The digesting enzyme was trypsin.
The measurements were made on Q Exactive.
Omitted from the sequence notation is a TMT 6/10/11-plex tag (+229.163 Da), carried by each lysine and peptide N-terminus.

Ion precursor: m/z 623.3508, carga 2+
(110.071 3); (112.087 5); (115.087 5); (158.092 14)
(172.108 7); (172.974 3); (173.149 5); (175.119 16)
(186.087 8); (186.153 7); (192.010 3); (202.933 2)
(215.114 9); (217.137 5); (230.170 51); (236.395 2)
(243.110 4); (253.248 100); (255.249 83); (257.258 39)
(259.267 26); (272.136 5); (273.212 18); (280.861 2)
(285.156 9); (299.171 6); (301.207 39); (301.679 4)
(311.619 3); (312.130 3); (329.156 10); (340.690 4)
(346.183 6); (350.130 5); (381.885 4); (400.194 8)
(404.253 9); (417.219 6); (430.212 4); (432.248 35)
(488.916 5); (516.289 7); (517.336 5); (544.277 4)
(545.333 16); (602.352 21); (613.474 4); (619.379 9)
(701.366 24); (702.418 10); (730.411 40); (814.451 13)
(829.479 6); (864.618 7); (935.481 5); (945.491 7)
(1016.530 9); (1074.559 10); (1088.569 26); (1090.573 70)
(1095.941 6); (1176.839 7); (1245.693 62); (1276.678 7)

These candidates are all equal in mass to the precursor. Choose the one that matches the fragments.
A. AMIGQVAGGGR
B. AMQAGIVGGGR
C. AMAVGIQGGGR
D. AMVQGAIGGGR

A fits best. Matched b and y fragment ions: 13 for A, 6 for B, 7 for C and 6 for D.

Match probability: 99%
Explained peaks:
mz,ion
112.087,immonium R-NH3
158.092,y1-NH3
175.119,y1
186.087,internal AGG
215.114,y2-NH3
230.170,intact tag
243.110,internal AGGG
272.136,y3-NH3
273.212,a1
285.156,internal GQV
299.171,internal IGQ
301.207,b1
329.156,y4-NH3
346.183,y4
400.194,y5-NH3
404.253,a2
417.219,y5
430.212,internal MIGQ
432.248,b2
516.289,y6
517.336,a3
545.333,b3
602.352,b4
701.366,y8
702.418,a5
730.411,b5
814.451,y9
829.479,b6
945.491,y10
1245.693,precursor